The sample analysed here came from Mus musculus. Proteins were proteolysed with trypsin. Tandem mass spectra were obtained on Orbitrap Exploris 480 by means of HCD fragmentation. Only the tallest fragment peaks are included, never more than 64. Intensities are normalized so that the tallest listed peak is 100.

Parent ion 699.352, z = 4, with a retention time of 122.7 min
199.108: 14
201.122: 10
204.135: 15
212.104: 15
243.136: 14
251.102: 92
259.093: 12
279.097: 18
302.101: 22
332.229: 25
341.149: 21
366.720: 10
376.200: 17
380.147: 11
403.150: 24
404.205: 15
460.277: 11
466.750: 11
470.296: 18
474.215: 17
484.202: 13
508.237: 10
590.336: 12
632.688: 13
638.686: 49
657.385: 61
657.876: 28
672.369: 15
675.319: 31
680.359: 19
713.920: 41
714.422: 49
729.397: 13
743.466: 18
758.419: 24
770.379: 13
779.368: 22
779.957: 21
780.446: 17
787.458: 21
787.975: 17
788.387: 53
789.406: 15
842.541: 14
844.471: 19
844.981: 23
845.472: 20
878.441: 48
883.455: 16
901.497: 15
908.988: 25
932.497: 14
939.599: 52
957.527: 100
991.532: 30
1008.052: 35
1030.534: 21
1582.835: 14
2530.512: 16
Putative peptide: DYTGEDVTPENFLAVLRGDAEAVKGK - high, 90%
Mods: none
Calculated monoisotopic mass: 2793.3821 Da
Bonds covered: 10 of 25
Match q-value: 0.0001
From protein: Legumain (Lgmn, O89017)
Residues: 104-129
Organism: Mus musculus
Measured neutral mass: 2793.379 Da
Peaks accounted for: y2 (204.135); a2 (251.102); b2 (279.097); y3 (332.229); int. PEN (341.149); b3 (380.147); y18+++ (638.686); y13++ (657.385); y19+++ (672.369); y14++ (713.920); y14++ 13C (714.422); y15++ (787.458); y16++ (844.471); y18++ (957.527); y19++ (1008.052)